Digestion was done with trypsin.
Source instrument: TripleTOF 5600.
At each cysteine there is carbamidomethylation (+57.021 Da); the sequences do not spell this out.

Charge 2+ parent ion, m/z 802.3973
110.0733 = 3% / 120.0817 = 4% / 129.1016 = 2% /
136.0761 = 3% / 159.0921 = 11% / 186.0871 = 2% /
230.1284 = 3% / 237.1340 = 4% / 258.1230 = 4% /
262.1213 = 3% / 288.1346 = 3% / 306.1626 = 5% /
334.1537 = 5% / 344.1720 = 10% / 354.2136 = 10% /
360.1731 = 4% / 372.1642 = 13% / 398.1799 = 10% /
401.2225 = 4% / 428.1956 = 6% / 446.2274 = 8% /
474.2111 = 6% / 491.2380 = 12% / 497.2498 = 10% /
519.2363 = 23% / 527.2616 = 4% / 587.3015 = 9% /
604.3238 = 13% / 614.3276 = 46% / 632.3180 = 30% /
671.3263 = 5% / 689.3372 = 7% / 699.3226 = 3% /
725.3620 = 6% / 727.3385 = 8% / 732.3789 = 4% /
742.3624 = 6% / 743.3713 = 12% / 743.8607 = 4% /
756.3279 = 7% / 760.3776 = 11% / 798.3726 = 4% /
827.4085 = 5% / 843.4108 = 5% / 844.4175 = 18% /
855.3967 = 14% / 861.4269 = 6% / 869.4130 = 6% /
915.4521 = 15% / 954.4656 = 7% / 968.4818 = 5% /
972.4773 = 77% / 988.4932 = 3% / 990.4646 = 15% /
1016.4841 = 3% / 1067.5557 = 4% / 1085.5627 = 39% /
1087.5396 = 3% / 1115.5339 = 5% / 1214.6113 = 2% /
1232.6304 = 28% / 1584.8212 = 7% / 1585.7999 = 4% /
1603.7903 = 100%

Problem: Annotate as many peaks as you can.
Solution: 354.21 y3, 614.33 y5, 743.37 y6, 844.42 y7, 915.45 y8, 972.48 y9, 1085.56 y10, 1232.63 y11, 186.09 b3, 372.16 b4, 519.24 b5, 632.32 b6, 689.34 b7, 760.38 b8, 861.43 b9, 990.46 b10, 743.86 b14^2, 725.36 y6-H2O, 954.47 y9-H2O, 1067.56 y10-H2O, 1214.61 y11-H2O, 671.33 b7-H2O, 742.36 b8-H2O, 843.41 b9-H2O, 344.17 a4, 491.24 a5, 604.32 a6, 732.38 a8, 1603.79 precursor, 230.13 internal AW-CO, 237.13 internal HV, 258.12 internal AW, 334.15 internal WF, 398.18 internal PYH, 497.25 internal PYHV, 110.07 imm H, 120.08 imm F, 136.08 imm Y, 159.09 imm W

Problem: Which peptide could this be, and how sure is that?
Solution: GGAWFLGATEPYHVV (99%)

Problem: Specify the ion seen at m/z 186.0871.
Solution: The ion observed at m/z 186.0871 is b3. It represents the first 3 residues (GGA), charge 1+.

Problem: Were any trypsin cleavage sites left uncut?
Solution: There are none.